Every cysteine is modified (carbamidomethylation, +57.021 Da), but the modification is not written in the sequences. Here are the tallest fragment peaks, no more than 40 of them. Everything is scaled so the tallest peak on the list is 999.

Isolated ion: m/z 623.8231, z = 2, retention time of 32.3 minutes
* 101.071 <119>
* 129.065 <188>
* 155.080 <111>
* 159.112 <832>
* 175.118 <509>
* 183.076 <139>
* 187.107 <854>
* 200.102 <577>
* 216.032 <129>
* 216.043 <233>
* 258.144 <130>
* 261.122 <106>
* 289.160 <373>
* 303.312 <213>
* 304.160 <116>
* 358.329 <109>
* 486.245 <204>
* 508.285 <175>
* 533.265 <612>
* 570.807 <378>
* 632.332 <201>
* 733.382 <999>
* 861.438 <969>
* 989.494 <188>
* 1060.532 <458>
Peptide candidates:
* SVAQQTVTQER (prob. 0.99)
Modified residues: none; Molecular formula: C50H87N17O20; Calculated monoisotopic mass: 1245.6313 Da; Error: +0.3 ppm; Intensity explained: 76%; Precursor neutral mass: 1245.632 Da; Order taken from the database: S1-V2, T8-Q9
Peak assignments:
175.118: y1
304.160: y2
533.265: y4
632.332: y5
733.382: y6
861.438: y7
989.494: y8
1060.532: y9
187.107: b2
258.144: b3
486.245: y8-H2O 2+
159.112: a2
200.102: int AQ
101.071: Q immonium

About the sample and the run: Enzyme used for proteolysis: trypsin. Tandem mass spectra were obtained on Q Exactive HF.